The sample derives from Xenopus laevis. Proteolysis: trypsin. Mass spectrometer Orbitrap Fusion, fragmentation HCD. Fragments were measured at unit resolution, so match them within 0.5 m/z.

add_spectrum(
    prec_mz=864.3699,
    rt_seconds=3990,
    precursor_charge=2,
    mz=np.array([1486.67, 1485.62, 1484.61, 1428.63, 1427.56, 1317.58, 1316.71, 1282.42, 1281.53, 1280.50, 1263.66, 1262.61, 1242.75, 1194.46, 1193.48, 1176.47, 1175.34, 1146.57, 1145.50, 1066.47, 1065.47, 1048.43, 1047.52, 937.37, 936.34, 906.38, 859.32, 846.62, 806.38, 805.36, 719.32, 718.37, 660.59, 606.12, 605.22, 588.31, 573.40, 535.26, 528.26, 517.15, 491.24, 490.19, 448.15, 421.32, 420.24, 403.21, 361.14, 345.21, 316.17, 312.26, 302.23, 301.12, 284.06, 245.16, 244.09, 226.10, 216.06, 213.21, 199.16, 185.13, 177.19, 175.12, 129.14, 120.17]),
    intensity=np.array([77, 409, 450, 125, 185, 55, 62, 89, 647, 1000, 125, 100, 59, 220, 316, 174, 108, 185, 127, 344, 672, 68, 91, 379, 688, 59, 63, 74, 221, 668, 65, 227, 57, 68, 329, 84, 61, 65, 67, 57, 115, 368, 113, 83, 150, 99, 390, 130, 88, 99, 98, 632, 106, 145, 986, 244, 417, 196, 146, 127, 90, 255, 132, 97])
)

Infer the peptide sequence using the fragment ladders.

Precursor (2+) at m/z 864.3699: neutral mass 1726.725 Da.

Starting from water plus a proton (19.018), the y series reads from the C-terminus:
y1 175.12: +156.10 = R
y2 361.14: +186.02 = W
y3 490.19: +129.05 = E
y4 605.22: +115.03 = D
y5 718.37: +113.15 = L/I
y6 805.36: +86.99 = S
y7 936.34: +130.98 = M
y8 1065.47: +129.13 = E
y9 1193.48: +128.01 = K/Q
y10 1280.50: +87.02 = S
y11 1427.56: +147.06 = F
y12 1484.61: +57.05 = G
Step from the final y ion to the whole peptide (MH+): 243.12 = a gap that fits D + K/Q, or E + N, or G + W, or R + S (order open)

b series from the N-terminal end, starting value H+ (1.007):
b2 244.09: +243.08 = a gap that fits D + K/Q, or E + N, or G + W, or R + S (order open)
b3 301.12: +57.03 = G
b4 448.15: +147.03 = F
b5 535.26: +87.11 = S

Reading, N- to C-terminus: {243.08}GFS(K/Q)EMSLDEWR (unresolved stretches are given as masses). Leu and Ile weigh the same, so both are written L.

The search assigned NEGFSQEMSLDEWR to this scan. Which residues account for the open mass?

Gap 243.08 -> NE (243.086)
The peptide's calculated mass is 1726.726 Da.

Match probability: 99%
Annotated peaks:
- imm. F, 120.17
- y1, 175.12
- a2, 216.06
- b2-H2O, 226.10
- b2, 244.09
- b3-NH3, 284.06
- b3, 301.12
- y2, 361.14
- a4, 420.24
- b4, 448.15
- y3, 490.19
- y3+i, 491.24
- b5-H2O, 517.15
- b5, 535.26
- y9-H2O^2 or y4-NH3, 588.31
- y4, 605.22
- y4+i, 606.12
- y5, 718.37
- y5+i, 719.32
- y6, 805.36
- y6+i, 806.38
- b8-NH3, 906.38
- y7, 936.34
- y7+i, 937.37
- y8-H2O, 1047.52
- y8, 1065.47
- y8+i, 1066.47
- y9-NH3, 1176.47
- y9, 1193.48
- y9+i, 1194.46
- y10, 1280.50
- y10+i, 1281.53
- y11, 1427.56
- y11+i, 1428.63
- y12, 1484.61
- y12+i, 1485.62